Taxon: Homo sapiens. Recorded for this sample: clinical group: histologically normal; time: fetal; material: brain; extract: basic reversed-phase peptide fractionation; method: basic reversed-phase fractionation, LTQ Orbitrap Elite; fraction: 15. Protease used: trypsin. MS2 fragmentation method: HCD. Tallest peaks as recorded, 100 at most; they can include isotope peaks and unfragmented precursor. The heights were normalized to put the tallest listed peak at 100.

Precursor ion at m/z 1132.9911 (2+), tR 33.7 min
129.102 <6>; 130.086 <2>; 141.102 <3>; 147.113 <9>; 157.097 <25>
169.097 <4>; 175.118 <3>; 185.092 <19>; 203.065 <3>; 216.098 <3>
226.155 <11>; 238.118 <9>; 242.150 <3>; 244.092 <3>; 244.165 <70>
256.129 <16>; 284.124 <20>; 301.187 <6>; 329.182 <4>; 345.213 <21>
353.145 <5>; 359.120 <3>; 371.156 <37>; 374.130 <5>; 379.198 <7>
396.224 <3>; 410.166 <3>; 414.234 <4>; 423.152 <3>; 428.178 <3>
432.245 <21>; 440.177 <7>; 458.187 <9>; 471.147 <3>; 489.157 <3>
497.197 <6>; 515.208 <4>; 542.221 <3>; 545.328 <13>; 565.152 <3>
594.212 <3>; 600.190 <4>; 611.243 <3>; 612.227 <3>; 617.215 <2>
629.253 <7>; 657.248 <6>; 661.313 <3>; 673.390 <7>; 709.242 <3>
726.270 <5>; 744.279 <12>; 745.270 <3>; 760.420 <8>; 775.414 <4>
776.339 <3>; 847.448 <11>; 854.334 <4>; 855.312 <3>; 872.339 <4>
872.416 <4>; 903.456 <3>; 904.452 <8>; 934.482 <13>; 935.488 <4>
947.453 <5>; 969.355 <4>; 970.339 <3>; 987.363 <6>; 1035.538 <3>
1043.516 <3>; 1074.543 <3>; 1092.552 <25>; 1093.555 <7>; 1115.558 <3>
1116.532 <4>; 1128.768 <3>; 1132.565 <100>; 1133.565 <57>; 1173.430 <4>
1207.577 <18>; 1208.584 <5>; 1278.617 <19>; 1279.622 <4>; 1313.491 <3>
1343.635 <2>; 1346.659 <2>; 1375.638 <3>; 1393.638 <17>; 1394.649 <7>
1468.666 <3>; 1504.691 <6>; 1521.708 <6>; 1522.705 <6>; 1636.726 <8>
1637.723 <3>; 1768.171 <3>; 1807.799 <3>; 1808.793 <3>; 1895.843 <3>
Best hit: SPADSGNDQDAN(+0.98)GTSSSQLSTPK, 99%
Molecular formula: C88H141N27O43; Theoretical neutral mass: 2263.9677 Da; Precursor mass error: -0.0 ppm; Backbone bonds with an ion: 21 of 22; Precursor neutral mass: 2263.968 Da
Matched peaks: y1-18 (129.102); y1-17 (130.086); internal-PA-28 (141.102); y1 (147.113); a2 (157.097); internal-PA (169.097); b2 (185.092); internal-DS (203.065); internal-SQ (216.098); y2-18 (226.155); b3-18 (238.118); internal-QL (242.150); internal-DQ (244.092); y2 (244.165); b3 (256.129); internal-PAD (284.124); internal-SQL (329.182); y3 (345.213); b4-18 (353.145); internal-DQD (359.120); b4 (371.156); internal-DSGN (374.130); y4-18 (414.234); internal-PADSG (428.178); y4 (432.245); b5-18 (440.177); b5 (458.187); b6-18 (497.197); b6 (515.208); internal-PADSGN (542.221); y5 (545.328); b7-18 (611.243); b7-17 (612.227); b7 (629.253); y6 (673.390); b8-18 (726.270); b8 (744.279); y7 (760.420); y8 (847.448); b9-18 (854.334); b9-17 (855.312); b9 (872.339); y9 (934.482); y9 iso1 (935.488); b10-18 (969.355); b10-17 (970.339); b10 (987.363); y10 (1035.538); y11-18 (1074.543); y11 (1092.552); y11 iso1 (1093.555); b12 (1173.430); y12 (1207.577); y12 iso1 (1208.584); y13 (1278.617); y13 iso1 (1279.622); b14-18 (1313.491); y14-18 (1375.638); y14 (1393.638); y14 iso1 (1394.649); y15 (1521.708); y15 iso1 (1522.705); y16 (1636.726); y16 iso1 (1637.723); y18 (1807.799); y18 iso1 (1808.793)